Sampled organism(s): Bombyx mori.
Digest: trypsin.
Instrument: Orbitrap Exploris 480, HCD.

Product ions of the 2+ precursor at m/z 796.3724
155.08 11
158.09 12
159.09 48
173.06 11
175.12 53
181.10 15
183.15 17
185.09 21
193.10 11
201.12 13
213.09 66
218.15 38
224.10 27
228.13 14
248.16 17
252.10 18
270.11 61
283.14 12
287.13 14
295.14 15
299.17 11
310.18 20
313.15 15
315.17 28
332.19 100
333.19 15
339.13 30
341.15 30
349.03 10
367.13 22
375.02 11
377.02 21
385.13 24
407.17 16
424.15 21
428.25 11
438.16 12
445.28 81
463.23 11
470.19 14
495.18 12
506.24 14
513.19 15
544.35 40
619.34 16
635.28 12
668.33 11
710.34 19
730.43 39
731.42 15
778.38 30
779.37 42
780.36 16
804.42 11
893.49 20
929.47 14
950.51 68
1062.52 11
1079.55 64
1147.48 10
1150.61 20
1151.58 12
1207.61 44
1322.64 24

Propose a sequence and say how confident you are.
N[+0.9840]GPDGAEGYWVINAK 99%

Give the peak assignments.
155.08 → int(GP)
159.09 → W immonium
173.06 → b2
185.09 → int(PD-CO)
201.12 → y2-NH3
213.09 → int(PD)
218.15 → y2
228.13 → int(IN)
252.10 → b3-H2O
270.11 → b3
299.17 → int(INA)
315.17 → y3-NH3
332.19 → y3
341.15 → int(PDGA)
367.13 → b4-H2O
385.13 → b4
407.17 → int(GYW)
424.15 → b5-H2O
428.25 → y4-NH3
445.28 → y4
470.19 → int(PDGAE)
495.18 → b6-H2O
506.24 → int(GYWV)
513.19 → b6
544.35 → y5
710.34 → y13++
730.43 → y6
893.49 → y7
950.51 → y8
1062.52 → y9-NH3
1079.55 → y9
1147.48 → b11
1150.61 → y10
1207.61 → y11
1322.64 → y12